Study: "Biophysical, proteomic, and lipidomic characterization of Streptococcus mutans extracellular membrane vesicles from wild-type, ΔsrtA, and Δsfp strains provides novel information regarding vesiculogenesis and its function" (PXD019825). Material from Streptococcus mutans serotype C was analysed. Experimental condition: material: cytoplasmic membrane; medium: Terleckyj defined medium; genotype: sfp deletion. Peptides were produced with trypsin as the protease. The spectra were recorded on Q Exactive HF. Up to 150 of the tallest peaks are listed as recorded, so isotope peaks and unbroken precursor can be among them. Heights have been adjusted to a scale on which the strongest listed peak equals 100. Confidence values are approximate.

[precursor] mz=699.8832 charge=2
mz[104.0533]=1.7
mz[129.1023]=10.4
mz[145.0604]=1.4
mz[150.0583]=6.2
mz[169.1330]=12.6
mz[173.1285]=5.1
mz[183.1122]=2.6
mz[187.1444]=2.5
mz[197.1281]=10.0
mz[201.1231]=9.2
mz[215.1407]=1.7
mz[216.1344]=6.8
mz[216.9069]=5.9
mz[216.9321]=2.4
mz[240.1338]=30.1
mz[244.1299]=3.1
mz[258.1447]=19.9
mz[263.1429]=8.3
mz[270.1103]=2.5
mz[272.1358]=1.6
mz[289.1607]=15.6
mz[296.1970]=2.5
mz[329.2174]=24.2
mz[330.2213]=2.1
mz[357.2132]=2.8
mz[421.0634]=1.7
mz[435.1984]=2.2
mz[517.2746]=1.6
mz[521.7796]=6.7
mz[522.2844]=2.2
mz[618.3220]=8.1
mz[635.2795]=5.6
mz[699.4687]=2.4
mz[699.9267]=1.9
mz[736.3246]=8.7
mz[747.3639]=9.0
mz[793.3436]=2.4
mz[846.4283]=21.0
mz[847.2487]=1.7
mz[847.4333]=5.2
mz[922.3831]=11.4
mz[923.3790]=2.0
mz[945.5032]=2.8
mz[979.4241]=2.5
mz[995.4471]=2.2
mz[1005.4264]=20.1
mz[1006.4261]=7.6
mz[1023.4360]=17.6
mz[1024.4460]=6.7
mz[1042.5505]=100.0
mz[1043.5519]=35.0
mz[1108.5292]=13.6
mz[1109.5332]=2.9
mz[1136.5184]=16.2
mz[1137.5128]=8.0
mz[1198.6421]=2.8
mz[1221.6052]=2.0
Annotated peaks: 145.0604 internal-SG | 169.1330 internal-VP-28 | 173.1285 a2 | 183.1122 b2-18 | 187.1444 internal-TL-28 | 197.1281 internal-VP | 201.1231 b2 | 215.1407 internal-TL | 240.1338 b3-18 | 244.1299 internal-SGV | 258.1447 b3 | 272.1358 y2-17 | 289.1607 y2 | 296.1970 internal-VPV | 329.2174 a4 | 330.2213 a4 iso1 | 357.2132 b4 | 517.2746 y4 | 521.7796 y9(2+) | 522.2844 y9(2+) iso1 | 618.3220 y5 | 747.3639 y6 | 846.4283 y7 | 847.4333 y7 iso1 | 945.5032 y8 | 1042.5505 y9 | 1043.5519 y9 iso1 | 1198.6421 y11
Likeliest peptide: ISGVPVVETLDNR (prob. 99%)
Mods: none
Chemical formula: C60H103N17O21
Precursor error: +0.3 ppm
Backbone bonds with an ion: 9 of 12
Protein match: Inosine-5'-monophosphate dehydrogenase (guaB, A0AAX1K1D5)
Position in protein: 122-134
Order not fixed by the main ion series: I1-S2, L10-D11, N12-R13